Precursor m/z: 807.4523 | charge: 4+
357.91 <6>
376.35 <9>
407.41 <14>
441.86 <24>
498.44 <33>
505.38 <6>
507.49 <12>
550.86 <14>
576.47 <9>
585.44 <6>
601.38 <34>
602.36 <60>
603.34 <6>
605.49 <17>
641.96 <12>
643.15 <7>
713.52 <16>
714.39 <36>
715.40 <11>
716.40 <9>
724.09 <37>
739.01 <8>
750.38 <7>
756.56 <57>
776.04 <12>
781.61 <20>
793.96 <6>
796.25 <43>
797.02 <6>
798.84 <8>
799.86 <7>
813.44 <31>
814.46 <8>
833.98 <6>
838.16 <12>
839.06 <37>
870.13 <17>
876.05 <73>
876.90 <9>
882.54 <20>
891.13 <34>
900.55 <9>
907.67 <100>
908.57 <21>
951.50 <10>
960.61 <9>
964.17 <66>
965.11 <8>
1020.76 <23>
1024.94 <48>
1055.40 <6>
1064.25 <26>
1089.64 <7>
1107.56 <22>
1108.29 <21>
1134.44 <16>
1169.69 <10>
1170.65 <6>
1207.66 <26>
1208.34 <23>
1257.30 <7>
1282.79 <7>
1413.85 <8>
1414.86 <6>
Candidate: [TMT6plex]-GTNVIVSLSSILHDDK[TMT6plex]EFPNPEK[TMT6plex] [99%]
Molecular formula: C136[13C]12H239N32[15N]3O44
Precursor error: -1.6 ppm
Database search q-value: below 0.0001
Protein match: Cytochrome P450 2C11 (Cyp2c11, P08683)
Organism: Rattus norvegicus
Order not shown by the fragments: G1-V4, V6-S7, F18-P19
Marked peaks:
357.91 <6> = n/a
376.35 <9> = y1
407.41 <14> = y5²⁺ or b6²⁺
441.86 <24> = n/a
498.44 <33> = n/a
505.38 <6> = y2
507.49 <12> = b8²⁺
550.86 <14> = b9²⁺
576.47 <9> = n/a
585.44 <6> = n/a
601.38 <34> = b4
602.36 <60> = y3
603.34 <6> = y3 13C
605.49 <17> = y11³⁺
641.96 <12> = b11-H2O²⁺
643.15 <7> = n/a
713.52 <16> = b16³⁺
714.39 <36> = b5
715.40 <11> = b5 13C
716.40 <9> = y4
724.09 <37> = y8²⁺
739.01 <8> = y15³⁺
750.38 <7> = n/a
756.56 <57> = b17³⁺
776.04 <12> = b13²⁺
781.61 <20> = y9²⁺
793.96 <6> = n/a
796.25 <43> = n/a
797.02 <6> = n/a
798.84 <8> = n/a
799.86 <7> = n/a
813.44 <31> = y5 or b6
814.46 <8> = n/a
833.98 <6> = n/a
838.16 <12> = n/a
839.06 <37> = n/a
870.13 <17> = n/a
876.05 <73> = b20³⁺ or y19³⁺
876.90 <9> = n/a
882.54 <20> = n/a
891.13 <34> = b15²⁺
900.55 <9> = b7
907.67 <100> = y11²⁺
908.57 <21> = n/a
951.50 <10> = b22³⁺
960.61 <9> = y6
964.17 <66> = y12²⁺
965.11 <8> = n/a
1020.76 <23> = y13²⁺
1024.94 <48> = n/a
1055.40 <6> = n/a
1064.25 <26> = y14²⁺
1089.64 <7> = y7
1107.56 <22> = y15²⁺
1108.29 <21> = n/a
1134.44 <16> = b17²⁺
1169.69 <10> = b10-H2O
1170.65 <6> = n/a
1207.66 <26> = y17²⁺ or b18²⁺
1208.34 <23> = n/a
1257.30 <7> = y18²⁺
1282.79 <7> = b11-H2O
1413.85 <8> = b12
1414.86 <6> = b12 13C

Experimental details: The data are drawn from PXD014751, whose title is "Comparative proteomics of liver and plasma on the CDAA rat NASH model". Sample: Rattus norvegicus. The sample: strain: Han Wistar (RjHan:WI); time: 12 weeks on diet; diet: CDAA and CSAA animals mixed in one TMT plex. Protein cleavage by trypsin. Spectra were recorded on Orbitrap Fusion Lumos using CID fragmentation. Fragment masses are of low resolution, good to about 0.5 m/z.